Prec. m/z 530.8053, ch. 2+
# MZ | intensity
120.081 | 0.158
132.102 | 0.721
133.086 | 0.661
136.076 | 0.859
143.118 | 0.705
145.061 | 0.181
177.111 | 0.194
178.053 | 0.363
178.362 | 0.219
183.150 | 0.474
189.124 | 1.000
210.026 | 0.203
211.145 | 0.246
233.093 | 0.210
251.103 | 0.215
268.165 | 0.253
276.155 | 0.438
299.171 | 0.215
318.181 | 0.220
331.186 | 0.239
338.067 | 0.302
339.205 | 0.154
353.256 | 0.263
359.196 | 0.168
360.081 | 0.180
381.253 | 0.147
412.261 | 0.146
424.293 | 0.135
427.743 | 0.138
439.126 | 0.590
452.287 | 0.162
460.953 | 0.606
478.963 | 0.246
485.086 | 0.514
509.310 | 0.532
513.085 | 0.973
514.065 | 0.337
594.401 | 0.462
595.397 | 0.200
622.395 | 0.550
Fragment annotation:
y1 +I 132.102
y2 +G 189.124
y3 +S 276.155
b2 +PI 211.145
b3 +G 268.165
b4 +I 381.253
b5 +A 452.287
b6 +G 509.310
b7 +L 622.395
a2 183.150
a4 353.256
a5 424.293
a7 594.401
int. GIAG 299.171
immonium Y 136.076
Proposed sequence: PIGIAGLYSGI, near certain
Molecular formula: C50H81N11O14 | Calculated monoisotopic mass: 1059.5964 Da | Precursor mass error: -0.4 ppm | Share of listed intensity explained: 44% | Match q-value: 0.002 | Species: Homo sapiens | Measured neutral mass: 1059.596 Da | Termini: one end was not made by the enzyme

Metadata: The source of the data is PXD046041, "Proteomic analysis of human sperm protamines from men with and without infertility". Sample from Homo sapiens. Experimental condition: material: sperm; extract: acid-extracted protamines, gel bands of protamine 1 and 2. Proteolytic enzyme: trypsin. Run on Orbitrap Fusion Lumos.